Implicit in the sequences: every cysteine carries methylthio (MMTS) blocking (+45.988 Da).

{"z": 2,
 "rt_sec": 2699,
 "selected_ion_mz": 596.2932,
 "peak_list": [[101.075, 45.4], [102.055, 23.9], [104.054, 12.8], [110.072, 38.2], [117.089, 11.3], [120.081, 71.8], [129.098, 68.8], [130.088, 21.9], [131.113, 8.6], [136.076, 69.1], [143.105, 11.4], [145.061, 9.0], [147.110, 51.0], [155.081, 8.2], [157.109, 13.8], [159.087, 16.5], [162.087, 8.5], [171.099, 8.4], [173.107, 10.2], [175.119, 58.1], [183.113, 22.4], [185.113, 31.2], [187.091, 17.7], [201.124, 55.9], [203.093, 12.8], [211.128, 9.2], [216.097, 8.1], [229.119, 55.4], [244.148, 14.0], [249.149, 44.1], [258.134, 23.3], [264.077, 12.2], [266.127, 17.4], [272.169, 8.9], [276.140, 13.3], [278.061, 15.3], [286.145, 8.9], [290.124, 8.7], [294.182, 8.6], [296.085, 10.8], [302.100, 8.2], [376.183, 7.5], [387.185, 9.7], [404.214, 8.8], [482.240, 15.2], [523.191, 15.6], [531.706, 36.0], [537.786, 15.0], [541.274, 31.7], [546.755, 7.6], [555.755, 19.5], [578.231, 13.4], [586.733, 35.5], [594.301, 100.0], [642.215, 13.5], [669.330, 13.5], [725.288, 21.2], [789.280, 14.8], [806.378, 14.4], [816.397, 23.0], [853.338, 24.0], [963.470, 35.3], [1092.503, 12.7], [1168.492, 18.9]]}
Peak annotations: 404.21 [y3 +QEK]; 541.27 [y4 +H]; 669.33 [y5 +Q]; 816.40 [y6 +F]; 963.47 [y7 +F]; 482.24 [y7²⁺]; 1092.50 [y8 +E]; 546.76 [y8²⁺]; 229.12 [b2 +VE]; 376.18 [b3 +F]; 130.09 [y1-NH3]; 387.19 [y3-NH3]; 201.12 [a2]; 102.06 [imm(E)]; 110.07 [imm(H)]; 120.08 [imm(F)]
Best hit: VEFFQHQEK
Estimated confidence: 99%
Mods: none | Calculated monoisotopic mass: 1190.5720 Da | Error: -0.1 ppm | Share of listed intensity explained: 29% | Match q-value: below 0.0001 | From protein: RNA-binding protein 26 (RBM26, A0A1D5NWP6) | Position in protein: 95-103 | Protein's organism: Gallus gallus

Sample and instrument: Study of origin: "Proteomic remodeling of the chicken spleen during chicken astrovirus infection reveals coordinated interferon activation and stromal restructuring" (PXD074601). Species sampled: Gallus gallus. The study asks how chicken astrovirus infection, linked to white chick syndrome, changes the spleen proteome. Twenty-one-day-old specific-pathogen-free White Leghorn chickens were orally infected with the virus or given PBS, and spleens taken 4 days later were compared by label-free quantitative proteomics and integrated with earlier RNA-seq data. Experimental condition: strain: specific-pathogen-free White Leghorn; material: spleen; time: 4 days post-infection. Proteins were digested with trypsin. Acquisition instrument: Q Exactive.